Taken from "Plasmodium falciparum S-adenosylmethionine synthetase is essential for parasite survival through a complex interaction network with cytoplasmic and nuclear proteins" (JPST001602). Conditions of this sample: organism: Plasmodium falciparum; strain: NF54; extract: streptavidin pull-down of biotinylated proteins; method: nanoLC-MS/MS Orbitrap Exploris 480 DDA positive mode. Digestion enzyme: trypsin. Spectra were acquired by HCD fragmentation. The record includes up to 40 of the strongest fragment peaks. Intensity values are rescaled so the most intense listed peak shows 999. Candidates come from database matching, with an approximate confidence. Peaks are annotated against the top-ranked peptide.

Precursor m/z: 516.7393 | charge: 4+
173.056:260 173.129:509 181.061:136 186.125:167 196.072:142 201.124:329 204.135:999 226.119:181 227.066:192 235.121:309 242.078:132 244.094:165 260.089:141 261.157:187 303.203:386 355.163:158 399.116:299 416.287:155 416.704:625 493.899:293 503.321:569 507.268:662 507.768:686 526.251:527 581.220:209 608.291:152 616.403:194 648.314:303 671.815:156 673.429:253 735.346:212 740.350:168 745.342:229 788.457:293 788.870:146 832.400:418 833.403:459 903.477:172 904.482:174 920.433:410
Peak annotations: 261.157: y2+ +NK, 648.314: y6+, 735.346: y7+ +S, 832.400: y8+ +P, 416.704: y8++, 671.815: y12++, 740.350: y13++ +H, 493.899: y13+++, 788.870: y14++ +P, 526.251: y14+++, 173.056: b2+ +N[Deamidated]G, 260.089: b3+ +S, 242.078: b3-H2O+, 355.163: b4-H2O+, 608.291: int. PHEIM, 745.342: int. PHEIMH
Shortlist:
- N[Deamidated]GSIDPHEIMHPSGC[Carbamidomethyl]GINK	95%
Formula: C85H134N26O30S2
Monoisotopic mass: 2062.9201 Da
Cleavages seen: 9 of 18
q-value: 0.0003
Observed mass: 2062.928 Da
Order not shown by the fragments: N1-G2, I4-D5, E8-H11, G14-I17, N18-K19